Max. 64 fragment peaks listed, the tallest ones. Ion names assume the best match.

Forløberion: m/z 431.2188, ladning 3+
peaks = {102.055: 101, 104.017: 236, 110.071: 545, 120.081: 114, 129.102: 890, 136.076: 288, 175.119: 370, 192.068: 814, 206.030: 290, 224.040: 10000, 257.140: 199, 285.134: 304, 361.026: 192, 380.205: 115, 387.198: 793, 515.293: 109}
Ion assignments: no assignments
Potential peptides: no peptide assigned
Measured neutral mass: 1290.635 Da

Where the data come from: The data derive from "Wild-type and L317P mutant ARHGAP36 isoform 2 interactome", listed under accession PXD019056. The biological source of the sample is Mus musculus. Sample details: strain: NIH-3T3; material: fibroblast cells; treatment: retroviral transduction of ARHGAP36-LAP; time: 24 hours after transduction; medium: DMEM with 10% calf serum; extract: LAP tandem affinity purification (anti-GFP and S-protein beads), on-bead digest. The enzyme used for digestion was trypsin.